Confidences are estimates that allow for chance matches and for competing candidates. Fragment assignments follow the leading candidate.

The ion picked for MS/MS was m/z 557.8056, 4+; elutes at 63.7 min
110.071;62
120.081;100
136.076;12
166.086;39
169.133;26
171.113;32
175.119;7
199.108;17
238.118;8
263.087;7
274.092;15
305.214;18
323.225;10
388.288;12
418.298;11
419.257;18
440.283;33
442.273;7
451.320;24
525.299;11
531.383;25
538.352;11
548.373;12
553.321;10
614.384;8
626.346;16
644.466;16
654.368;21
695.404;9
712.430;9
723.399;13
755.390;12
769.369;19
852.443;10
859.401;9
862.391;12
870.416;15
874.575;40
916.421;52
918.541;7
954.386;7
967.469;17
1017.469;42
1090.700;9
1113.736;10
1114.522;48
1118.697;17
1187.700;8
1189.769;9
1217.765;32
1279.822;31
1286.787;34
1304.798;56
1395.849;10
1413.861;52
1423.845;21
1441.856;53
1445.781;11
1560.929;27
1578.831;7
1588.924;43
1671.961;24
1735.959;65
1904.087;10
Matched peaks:
- y1+, 166.086
- b1+, 442.273
- b2+, 874.575
- b4+, 1118.697
- b5+, 1217.765
- b6+, 1304.798
- b7+, 1441.856
- b8+, 1588.924
- b9+, 1735.959
- b6-H2O+, 1286.787
- b7-H2O+, 1423.845
- b7-H2O++, 712.430
- b9-CH4SO+, 1671.961
- a4+, 1090.700
- a5+, 1189.769
- a7+, 1413.861
- a8+, 1560.929
- Imm-H, 110.071
- Imm-F, 120.081
- intact tag, 305.214
Proposed peptides:
#1 (+304.21)-HK(+304.21)PFVSHFM(+15.99)PVMF - low
#2 (+304.21)-HK(+304.21)PFVSHFMPVM(+15.99)F - low
#3 (+304.21)-HK(+304.21)PFVSHFMP(+15.99)VMF - very low
Same sequence; the site is what is uncertain.
Precursor neutral mass: 2227.193 Da

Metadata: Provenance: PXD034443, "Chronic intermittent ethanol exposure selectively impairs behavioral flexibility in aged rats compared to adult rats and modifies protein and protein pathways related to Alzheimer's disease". The sample derives from Rattus norvegicus. Sample details: material: hippocampus; time: aged (70 weeks old at start); tmt mix: ethanol gavage and water gavage rats; fraction: 21. Digestion of the proteins employed trypsin. The mass spectrometer was Q Exactive HF.